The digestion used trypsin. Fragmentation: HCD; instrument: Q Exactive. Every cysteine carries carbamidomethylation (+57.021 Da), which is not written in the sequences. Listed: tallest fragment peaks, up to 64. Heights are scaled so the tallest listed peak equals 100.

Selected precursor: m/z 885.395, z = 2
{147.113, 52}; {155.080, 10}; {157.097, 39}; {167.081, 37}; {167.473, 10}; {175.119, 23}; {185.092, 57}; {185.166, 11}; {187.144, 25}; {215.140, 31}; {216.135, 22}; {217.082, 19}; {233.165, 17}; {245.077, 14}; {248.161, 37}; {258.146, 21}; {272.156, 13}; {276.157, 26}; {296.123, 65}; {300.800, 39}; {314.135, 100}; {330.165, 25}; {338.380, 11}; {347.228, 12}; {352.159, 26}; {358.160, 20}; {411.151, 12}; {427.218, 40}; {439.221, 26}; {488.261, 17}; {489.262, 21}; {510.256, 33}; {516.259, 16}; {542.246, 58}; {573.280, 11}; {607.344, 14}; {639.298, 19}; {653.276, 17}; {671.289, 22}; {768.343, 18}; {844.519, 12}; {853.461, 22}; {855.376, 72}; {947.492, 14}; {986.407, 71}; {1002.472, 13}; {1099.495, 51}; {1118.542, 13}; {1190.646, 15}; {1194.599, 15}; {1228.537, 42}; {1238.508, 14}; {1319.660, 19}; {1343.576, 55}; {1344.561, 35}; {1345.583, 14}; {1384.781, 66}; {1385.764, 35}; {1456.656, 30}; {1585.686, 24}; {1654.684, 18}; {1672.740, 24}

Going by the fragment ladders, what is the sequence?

Neutral mass 1768.775 Da (precursor m/z 885.395, 2+).

In the y series, reading runs from the C-terminus and begins at water plus a proton (19.018):
y1 147.113: +128.095 = K
y2 276.157: +129.044 = E
y3 439.221: +163.064 = Y
y4 510.256: +71.035 = A
y5 639.298: +129.042 = E
y6 768.343: +129.045 = E
y7 855.376: +87.033 = S
y8 986.407: +131.031 = M
y9 1099.495: +113.088 = L/I
y10 1228.537: +129.042 = E
y11 1343.576: +115.039 = D
y12 1456.656: +113.080 = L/I
y13 1585.686: +129.030 = E
Delta (MH+ - last y): 184.10 = tentatively P + S, order unknown

b series | from N-terminus | start H+ (1.007):
b2 185.092: +184.085 = tentatively P + S, order unknown
b3 314.135: +129.043 = E
b4 427.218: +113.083 = L/I
b5 542.246: +115.028 = D
b6 671.289: +129.043 = E

These singly charged ions give only part of the sequence: {184.085}ELDELMSEEAYEK. Any L could be I.

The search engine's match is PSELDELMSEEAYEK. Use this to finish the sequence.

- PS: calculated 184.085, observed 184.085
The whole peptide comes to 1768.771 Da, against 1768.775 measured.

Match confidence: 0.99
What each peak is: 147.11 -> y1+; 276.16 -> y2+; 439.22 -> y3+; 510.26 -> y4+; 639.30 -> y5+; 768.34 -> y6+; 855.38 -> y7+; 986.41 -> y8+; 1099.50 -> y9+; 1228.54 -> y10+; 1343.58 -> y11+; 1456.66 -> y12+; 1585.69 -> y13+; 1672.74 -> y14+; 185.09 -> b2+; 314.14 -> b3+; 427.22 -> b4+; 542.25 -> b5+; 671.29 -> b6+; 258.15 -> y2-H2O+; 167.08 -> b2-H2O+; 296.12 -> b3-H2O+; 653.28 -> b6-H2O+; 157.10 -> a2+; 217.08 -> int. SE; 245.08 -> int. DE; 330.17 -> int. SEL; 358.16 -> int. ELD